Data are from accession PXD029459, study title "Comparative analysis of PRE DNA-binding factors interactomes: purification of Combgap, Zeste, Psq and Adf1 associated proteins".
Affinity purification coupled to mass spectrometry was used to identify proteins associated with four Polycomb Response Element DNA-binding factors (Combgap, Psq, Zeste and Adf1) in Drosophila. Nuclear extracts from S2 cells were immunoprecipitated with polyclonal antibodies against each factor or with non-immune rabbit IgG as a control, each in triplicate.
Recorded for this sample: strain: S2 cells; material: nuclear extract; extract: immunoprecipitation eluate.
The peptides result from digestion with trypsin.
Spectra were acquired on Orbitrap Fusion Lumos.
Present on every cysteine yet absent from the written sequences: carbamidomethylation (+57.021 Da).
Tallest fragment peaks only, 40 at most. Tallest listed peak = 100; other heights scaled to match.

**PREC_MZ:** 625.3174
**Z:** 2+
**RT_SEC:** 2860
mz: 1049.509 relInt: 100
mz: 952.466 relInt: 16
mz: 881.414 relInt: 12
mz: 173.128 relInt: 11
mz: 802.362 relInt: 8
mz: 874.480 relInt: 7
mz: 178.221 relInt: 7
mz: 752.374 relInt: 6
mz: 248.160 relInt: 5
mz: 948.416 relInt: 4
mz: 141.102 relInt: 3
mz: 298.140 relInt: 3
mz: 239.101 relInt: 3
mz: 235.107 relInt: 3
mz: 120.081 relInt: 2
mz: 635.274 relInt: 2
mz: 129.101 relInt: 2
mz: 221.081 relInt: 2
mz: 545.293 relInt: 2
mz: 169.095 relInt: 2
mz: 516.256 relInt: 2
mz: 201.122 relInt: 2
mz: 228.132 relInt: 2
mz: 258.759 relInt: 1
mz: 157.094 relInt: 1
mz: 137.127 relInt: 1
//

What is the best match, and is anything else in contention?
#1 SLPAEFEIDTK - very strong, 99%

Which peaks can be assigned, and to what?
- 248.160: y2
- 752.374: y6
- 881.414: y7
- 952.466: y8
- 1049.509: y9
- 201.122: b2
- 129.101: y1-H2O
- 516.256: y9-H2O++
- 173.128: a2
- 141.102: internal PA-CO
- 169.095: internal PA
- 298.140: internal PAE
- 120.081: F immonium